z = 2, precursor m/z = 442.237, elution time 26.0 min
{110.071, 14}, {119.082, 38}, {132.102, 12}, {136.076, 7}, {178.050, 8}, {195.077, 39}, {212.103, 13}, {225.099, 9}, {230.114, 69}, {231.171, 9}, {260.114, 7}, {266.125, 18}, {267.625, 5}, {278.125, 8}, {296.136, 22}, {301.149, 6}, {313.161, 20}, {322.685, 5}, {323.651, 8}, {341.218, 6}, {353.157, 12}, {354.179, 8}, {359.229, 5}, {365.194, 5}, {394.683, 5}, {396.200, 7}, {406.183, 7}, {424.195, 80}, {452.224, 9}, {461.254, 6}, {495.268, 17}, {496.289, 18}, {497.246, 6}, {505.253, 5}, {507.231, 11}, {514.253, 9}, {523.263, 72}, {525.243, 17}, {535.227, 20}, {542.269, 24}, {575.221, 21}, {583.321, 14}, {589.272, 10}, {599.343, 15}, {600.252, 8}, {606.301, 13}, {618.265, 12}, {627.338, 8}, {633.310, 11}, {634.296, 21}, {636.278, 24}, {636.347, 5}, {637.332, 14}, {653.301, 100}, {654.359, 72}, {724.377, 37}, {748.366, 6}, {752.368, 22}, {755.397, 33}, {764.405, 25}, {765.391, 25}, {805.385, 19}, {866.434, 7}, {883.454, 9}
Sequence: TQASHQVL (secure, 99%)
Modifications: none; Molecular formula: C37H62N12O13; Monoisotopic mass: 882.4559 Da; Share of listed intensity explained: 55%; From protein: Transformation/transcription domain-associated protein (TRRAP, Q9Y4A5); Protein positions: 3627-3634; Stretches of unproven order: T1-Q2
Assigned peaks:
H immonium: 110.07
y1: 132.10
b2-H2O: 212.10
b2: 230.11
y2: 231.17
int. ASH-H2O: 278.13
int. ASH: 296.14
b3: 301.15
y3-H2O: 341.22
int. SHQ: 353.16
y3: 359.23
int. HQV: 365.19
int. QASH: 424.20
int. SHQV: 452.22
y4: 496.29
a5: 497.25
b5-H2O: 507.23
b5: 525.24
y5: 583.32
b6-NH3: 636.28
y6-H2O: 636.35
y6-NH3: 637.33
b6: 653.30
y6: 654.36
a7: 724.38
b7: 752.37
y7-H2O: 764.41
y7-NH3: 765.39

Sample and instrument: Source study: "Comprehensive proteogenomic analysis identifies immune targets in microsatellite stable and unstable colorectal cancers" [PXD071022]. The sample comes from Homo sapiens. No digest: the peptides were measured without adding a protease. Note that the instrument was Orbitrap Ascend.